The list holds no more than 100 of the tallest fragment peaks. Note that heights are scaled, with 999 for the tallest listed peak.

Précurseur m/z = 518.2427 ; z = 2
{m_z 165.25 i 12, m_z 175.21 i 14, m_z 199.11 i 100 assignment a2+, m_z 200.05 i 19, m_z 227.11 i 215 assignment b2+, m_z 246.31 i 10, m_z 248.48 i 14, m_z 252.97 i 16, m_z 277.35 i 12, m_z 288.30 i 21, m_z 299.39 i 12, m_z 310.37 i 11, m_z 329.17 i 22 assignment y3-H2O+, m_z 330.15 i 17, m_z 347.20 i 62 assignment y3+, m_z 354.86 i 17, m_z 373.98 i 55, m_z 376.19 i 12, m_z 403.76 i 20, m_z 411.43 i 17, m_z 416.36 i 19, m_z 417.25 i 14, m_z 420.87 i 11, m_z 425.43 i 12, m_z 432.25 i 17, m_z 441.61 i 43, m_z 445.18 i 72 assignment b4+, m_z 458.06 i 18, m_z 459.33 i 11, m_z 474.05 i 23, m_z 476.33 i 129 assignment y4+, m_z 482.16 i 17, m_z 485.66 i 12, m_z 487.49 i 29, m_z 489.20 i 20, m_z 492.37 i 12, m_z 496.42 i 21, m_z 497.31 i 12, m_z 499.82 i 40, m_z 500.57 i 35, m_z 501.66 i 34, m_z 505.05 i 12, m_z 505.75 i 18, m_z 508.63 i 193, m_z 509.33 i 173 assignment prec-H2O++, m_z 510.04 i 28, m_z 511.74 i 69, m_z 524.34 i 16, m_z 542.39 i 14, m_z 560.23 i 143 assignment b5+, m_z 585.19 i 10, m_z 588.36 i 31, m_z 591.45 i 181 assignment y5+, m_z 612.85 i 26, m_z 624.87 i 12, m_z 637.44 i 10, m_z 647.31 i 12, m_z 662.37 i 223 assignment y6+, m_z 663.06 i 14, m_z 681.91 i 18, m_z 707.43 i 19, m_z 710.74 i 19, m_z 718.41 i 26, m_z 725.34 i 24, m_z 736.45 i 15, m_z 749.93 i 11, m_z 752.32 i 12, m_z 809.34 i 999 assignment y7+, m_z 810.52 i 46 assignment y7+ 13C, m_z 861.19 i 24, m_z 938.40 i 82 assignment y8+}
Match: PEFADETAR [99%]
Precursor mass error: +3.8 ppm
Cleavages seen: 6 of 8
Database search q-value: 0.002
Protein: Phosphoglucomutase (SAMN02745229_04039, A0A1M6G7G0)
Precursor neutral mass: 1034.471 Da

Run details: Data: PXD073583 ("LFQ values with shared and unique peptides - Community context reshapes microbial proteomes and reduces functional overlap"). The sample: medium: YCFA medium. Digestion of the proteins employed trypsin. The peptide ions were fragmented by CID. Fragments were measured at unit resolution, so match them within 0.5 m/z.